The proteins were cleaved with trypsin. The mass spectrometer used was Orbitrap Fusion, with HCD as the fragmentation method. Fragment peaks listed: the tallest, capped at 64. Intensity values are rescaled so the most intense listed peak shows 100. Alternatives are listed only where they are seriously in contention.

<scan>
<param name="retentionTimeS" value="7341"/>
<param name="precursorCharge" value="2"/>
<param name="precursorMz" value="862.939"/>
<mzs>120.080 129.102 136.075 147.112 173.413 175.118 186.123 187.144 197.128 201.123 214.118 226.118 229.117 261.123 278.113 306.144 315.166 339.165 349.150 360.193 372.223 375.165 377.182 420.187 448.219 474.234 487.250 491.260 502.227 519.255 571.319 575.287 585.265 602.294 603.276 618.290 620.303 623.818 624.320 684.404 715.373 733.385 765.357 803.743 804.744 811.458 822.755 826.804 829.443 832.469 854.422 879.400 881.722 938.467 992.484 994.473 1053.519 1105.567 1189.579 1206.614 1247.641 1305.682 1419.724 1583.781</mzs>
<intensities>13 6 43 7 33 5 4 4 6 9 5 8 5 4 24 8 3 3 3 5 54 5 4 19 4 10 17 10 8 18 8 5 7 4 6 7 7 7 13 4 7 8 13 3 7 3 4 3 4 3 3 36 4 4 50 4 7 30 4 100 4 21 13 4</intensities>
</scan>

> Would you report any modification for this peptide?
None.

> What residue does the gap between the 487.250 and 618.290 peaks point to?
That is a gap of 131.040, so it matches methionine (M) (residue mass 131.040).

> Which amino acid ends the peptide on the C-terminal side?
K (lysine).

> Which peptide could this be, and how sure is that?
AAYNVTLLNFMDPQK (prob. 99%)

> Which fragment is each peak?
120.080 -> immonium F, 129.102 -> y1-H2O, 136.075 -> immonium Y, 147.112 -> y1, 186.123 -> int NV-CO, 201.123 -> int VT, 214.118 -> int NV, 226.118 -> int PQ, 278.113 -> int YN, 306.144 -> b3, 315.166 -> int NVT, 349.150 -> int AYN, 372.223 -> y3, 377.182 -> int YNV, 420.187 -> b4, 448.219 -> int AYNV, 487.250 -> y4, 491.260 -> a5, 502.227 -> b5-NH3, 519.255 -> b5, 602.294 -> b6-H2O, 603.276 -> b6-NH3, 618.290 -> y5, 620.303 -> b6, 715.373 -> b7-H2O, 733.385 -> b7, 765.357 -> y6, 829.443 -> b8-NH3, 854.422 -> precursor-NH3 2+, 879.400 -> y7, 992.484 -> y8, 1105.567 -> y9, 1189.579 -> y10-NH3, 1206.614 -> y10, 1305.682 -> y11, 1419.724 -> y12

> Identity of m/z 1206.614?
For m/z 1206.614, the assignment is y10: the last 10 residues (TLLNFMDPQK), charge 1+.

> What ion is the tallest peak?
m/z 1206.614 is assigned as y10, that is, the last 10 residues (TLLNFMDPQK), charge 1+.